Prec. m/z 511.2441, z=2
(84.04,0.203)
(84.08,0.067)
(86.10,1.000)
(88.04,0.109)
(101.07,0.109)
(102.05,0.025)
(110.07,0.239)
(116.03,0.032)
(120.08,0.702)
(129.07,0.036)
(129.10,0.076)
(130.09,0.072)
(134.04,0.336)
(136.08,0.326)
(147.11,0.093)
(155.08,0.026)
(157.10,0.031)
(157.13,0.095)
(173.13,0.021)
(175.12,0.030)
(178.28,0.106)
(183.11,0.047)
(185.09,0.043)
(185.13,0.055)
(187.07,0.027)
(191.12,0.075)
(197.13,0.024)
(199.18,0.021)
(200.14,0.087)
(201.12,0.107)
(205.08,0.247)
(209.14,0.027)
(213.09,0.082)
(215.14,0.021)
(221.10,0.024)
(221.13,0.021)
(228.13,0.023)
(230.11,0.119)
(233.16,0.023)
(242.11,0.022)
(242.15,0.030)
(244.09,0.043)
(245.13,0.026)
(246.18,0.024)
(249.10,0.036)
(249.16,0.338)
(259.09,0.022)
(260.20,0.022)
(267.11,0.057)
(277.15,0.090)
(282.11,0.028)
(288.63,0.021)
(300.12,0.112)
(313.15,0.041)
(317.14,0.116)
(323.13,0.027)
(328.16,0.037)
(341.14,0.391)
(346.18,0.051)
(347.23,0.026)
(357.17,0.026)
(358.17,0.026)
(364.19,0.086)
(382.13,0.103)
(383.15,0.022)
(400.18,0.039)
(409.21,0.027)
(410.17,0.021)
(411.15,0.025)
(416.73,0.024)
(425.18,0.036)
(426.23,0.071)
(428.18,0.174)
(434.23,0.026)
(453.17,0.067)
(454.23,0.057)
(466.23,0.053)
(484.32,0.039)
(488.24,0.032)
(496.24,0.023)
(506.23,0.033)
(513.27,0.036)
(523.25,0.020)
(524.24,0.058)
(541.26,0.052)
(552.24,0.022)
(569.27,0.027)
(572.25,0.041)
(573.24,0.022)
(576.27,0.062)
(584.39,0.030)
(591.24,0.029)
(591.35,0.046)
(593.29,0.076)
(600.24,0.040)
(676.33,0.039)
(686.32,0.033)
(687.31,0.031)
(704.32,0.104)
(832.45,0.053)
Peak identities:
y1: 134.04
y2: 205.08
b2: 277.15
b3: 364.19
b5: 576.27
b6: 704.32
y1-18: 116.03
y2-18: 187.07
b3-18: 346.18
b6-18: 686.32
a2: 249.16
a6: 676.33
int SPD-18: 282.11
int SPD: 300.12
int PDQ: 341.14
int SPDQ: 428.18
int PDQL: 454.23
immonium Q-17: 84.04
immonium L/I: 86.10
immonium D: 88.04
immonium Q: 101.07
immonium Y: 136.08
What it could be:
* YISPDQLAD (confidence 0.99)
Mods: none
Molecular formula: C45H68N10O17
Calculated monoisotopic mass: 1020.4764 Da
Matched intensity: 48%
Backbone bonds with an ion: 6 of 8
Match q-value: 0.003
Protein: Alpha-enolase (ENO1, P06733)
Protein's organism: Homo sapiens
Termini: one end was not made by the enzyme

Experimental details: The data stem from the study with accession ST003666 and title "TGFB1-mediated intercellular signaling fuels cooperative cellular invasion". Sample source (organism): Homo sapiens. Peptides were generated by digestion with trypsin. Peptides were fragmented with HCD and the spectra were recorded on Thermo Orbitrap Fusion Lumos Tribrid.